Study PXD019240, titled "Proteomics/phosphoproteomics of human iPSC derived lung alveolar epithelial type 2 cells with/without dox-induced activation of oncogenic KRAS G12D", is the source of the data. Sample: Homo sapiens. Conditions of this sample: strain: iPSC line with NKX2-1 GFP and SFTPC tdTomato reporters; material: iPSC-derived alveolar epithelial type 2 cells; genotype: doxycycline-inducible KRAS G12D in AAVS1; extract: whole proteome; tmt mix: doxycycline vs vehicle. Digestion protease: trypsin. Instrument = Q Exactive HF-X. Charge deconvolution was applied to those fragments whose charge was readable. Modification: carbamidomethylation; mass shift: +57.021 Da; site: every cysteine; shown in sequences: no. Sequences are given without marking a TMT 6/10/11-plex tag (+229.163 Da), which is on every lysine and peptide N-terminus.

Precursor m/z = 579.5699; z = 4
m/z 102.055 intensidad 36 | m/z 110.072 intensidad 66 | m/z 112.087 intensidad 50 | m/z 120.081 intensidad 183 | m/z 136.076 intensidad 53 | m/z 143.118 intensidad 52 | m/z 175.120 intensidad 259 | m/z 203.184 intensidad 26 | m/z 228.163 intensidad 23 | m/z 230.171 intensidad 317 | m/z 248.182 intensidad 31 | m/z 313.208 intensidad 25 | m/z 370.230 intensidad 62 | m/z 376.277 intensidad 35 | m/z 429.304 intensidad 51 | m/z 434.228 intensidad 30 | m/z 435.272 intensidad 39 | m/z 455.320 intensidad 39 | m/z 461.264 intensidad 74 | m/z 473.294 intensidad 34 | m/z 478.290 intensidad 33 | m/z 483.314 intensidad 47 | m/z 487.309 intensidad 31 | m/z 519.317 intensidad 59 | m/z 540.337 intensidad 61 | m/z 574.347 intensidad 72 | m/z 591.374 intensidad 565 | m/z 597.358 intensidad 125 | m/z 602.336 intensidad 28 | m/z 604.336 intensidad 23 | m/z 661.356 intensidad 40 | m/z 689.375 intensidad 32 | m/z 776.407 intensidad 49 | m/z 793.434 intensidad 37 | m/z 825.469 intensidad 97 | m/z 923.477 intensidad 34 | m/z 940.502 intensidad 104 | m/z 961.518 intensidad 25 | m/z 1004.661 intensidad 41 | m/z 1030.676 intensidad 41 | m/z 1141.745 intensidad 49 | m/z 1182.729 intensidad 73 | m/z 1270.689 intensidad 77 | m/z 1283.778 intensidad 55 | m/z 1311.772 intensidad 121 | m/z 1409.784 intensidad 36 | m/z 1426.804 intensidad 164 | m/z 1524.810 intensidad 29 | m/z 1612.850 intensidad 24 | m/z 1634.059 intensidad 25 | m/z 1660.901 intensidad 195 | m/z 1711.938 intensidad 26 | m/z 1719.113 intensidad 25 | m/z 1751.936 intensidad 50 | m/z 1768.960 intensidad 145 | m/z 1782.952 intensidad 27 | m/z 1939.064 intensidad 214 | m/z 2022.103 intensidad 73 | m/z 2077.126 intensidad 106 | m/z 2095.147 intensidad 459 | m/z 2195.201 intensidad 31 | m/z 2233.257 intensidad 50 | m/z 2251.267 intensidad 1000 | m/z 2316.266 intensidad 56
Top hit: M[+15.9949]GIGGLDKEFSDIFRR (very strong)
Chemical formula: C97[13C]8H169N25[15N]2O29S | Calculated monoisotopic mass: 2314.2509 Da | Precursor error: -0.2 ppm | Backbone bonds with an ion: 11 of 15 | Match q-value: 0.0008 | Protein: Vesicle-fusing ATPase (NSF, P46459) | Observed mass: 2314.250 Da | Residues whose order the peaks leave open: L6-D7, K8-E9, S11-D12, F14-R15
Identified fragments: 102.06 is immonium E, 112.09 is immonium R-NH3, 120.08 is immonium F, 175.12 is y1+, 230.17 is cleaved tag, 313.21 is y2-H2O+, 370.23 is b2-CH4SO+, 434.23 is b2+, 461.26 is y3-NH3+, 478.29 is y3+, 483.31 is b3-CH4SO+, 519.32 is a3+, 540.34 is b4-CH4SO+, 574.35 is y4-NH3+, 591.37 is y4+, 597.36 is b5-CH4SO+, 602.34 is int DKE, 604.34 is b4+, 661.36 is b5+, 689.38 is y5-NH3+, 776.41 is y6-NH3+, 793.43 is y6+, 825.47 is b7-CH4SO+, 923.48 is y7-NH3+, 940.50 is y7+, 961.52 is y15-NH3++, 1182.73 is b8-CH4SO+, 1311.77 is b9-CH4SO+, 1409.78 is y9-NH3+, 1426.80 is y9+, 1524.81 is y10-NH3+, 1660.90 is b12-CH4SO+, 1711.94 is y12+, 1751.94 is y13-NH3+, 1768.96 is y13+, 1939.06 is y15+